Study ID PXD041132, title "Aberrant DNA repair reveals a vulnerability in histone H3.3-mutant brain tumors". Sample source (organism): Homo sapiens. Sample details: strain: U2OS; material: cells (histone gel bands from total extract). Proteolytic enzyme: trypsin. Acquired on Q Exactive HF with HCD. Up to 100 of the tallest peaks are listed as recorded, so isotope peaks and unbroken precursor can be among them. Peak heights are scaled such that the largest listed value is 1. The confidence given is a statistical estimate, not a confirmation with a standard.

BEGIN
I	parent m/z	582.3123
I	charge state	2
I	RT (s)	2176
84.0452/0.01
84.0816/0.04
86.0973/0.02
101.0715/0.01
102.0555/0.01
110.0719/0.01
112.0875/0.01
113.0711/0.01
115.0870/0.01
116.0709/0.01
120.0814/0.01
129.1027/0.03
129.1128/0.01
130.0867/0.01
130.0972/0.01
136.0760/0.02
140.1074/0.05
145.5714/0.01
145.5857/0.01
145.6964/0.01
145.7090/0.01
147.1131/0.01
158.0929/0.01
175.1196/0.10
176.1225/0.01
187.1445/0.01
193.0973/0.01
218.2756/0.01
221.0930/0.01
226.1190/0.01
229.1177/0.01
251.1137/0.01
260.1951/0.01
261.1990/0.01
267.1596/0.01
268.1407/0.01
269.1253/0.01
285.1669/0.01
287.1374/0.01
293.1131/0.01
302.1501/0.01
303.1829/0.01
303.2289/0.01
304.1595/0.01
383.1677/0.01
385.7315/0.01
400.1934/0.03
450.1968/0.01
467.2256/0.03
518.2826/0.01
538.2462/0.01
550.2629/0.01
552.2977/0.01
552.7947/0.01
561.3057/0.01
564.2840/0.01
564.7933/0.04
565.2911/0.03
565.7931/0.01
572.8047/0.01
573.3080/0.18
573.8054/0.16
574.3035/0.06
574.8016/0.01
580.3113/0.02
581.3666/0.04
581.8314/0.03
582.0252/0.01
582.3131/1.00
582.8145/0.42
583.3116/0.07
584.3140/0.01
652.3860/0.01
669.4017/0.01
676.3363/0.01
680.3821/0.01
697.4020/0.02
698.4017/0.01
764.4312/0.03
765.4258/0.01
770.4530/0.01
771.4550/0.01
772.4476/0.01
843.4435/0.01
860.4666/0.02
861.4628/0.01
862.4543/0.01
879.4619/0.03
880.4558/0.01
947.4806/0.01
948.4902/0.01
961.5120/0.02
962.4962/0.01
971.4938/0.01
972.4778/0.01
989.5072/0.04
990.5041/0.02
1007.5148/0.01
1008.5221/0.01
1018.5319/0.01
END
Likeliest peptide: QRDK(+56.03)LYER (90%)
Formula: C50H82N16O16; Error: +0.5 ppm; Share of listed intensity explained: 81%; Cleavages seen: 7 of 7; Observed mass: 1162.610 Da; Order taken from the database: none
Peaks accounted for:
y1	175.1196
y2	304.1595
y3	467.2256
y4	580.3113
y5	764.4312
y6	879.4619
y7^2	518.2826
b2	285.1669
b3	400.1934
b5	697.4020
b6	860.4666
b7	989.5072
y1-NH3	158.0929
y2-NH3	287.1374
y3-NH3	450.1968
y7-NH3	1018.5319
b2-H2O	267.1596
b2-NH3	268.1407
b3-NH3	383.1677
b5-NH3	680.3821
b6-NH3	843.4435
b7-H2O	971.4938
b7-NH3	972.4778
a1	101.0715
a5	669.4017
a7	961.5120
p-H2O^2	573.3080
p^2	582.3131
internal YE	293.1131
immonium E-H2O	84.0452
immonium L/I	86.0973
immonium E	102.0555
immonium R-NH3	112.0875
immonium R	129.1128
immonium Y	136.0760
y1 13C	176.1225
p-H2O^2 13C	573.8054
p-H2O^2 13C2	574.3035
p-H2O^2 13C3	574.8016
p^2 13C	582.8145
p^2 13C2	583.3116
b5 13C	698.4017
b6 13C	861.4628
b7 13C	990.5041